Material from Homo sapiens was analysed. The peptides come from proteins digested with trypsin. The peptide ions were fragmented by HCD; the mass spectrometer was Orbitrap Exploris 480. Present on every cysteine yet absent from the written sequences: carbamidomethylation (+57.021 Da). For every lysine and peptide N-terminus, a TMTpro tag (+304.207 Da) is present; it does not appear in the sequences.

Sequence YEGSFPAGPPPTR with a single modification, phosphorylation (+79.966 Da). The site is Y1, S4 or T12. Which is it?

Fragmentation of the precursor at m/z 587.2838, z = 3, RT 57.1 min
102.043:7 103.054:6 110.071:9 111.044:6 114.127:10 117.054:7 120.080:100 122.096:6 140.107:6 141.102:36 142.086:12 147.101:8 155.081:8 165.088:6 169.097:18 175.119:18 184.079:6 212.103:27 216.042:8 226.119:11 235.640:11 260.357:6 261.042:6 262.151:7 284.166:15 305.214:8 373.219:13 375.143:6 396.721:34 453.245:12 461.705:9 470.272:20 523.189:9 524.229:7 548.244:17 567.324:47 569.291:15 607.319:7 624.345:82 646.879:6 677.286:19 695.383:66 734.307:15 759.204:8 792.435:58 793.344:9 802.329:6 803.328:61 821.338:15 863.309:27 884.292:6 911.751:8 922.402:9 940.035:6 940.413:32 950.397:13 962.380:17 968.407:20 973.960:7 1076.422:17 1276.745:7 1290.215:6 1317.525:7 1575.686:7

Position of the modification: Y1. Written out: Y(+79.97)EGSFPAGPPPTR. For b1 at 548.244, b2 at 677.286 and b3 at 734.307, Y1 gives a match and placement on S4 gives none. The assignment to Y1 agrees with y6 at 624.345, y7 at 695.383 and y8 at 792.435, while the assignment to T12 does not.

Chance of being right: 99%
Matched peaks: 175.119 y1, 373.219 y3, 470.272 y4, 235.640 y4++, 567.324 y5, 284.166 y5++, 624.345 y6, 695.383 y7, 792.435 y8, 396.721 y8++, 548.244 b1, 677.286 b2, 734.307 b3, 821.338 b4, 968.407 b5, 453.245 y4-NH3, 607.319 y6-NH3, 803.328 b4-H2O, 950.397 b5-H2O, 793.344 a4, 940.413 a5, 141.102 PA-CO internal, 155.081 GP internal, 169.097 PA internal, 226.119 PAG internal, 120.080 immonium F, 216.042 immonium Y(ph), 305.214 cleaved tag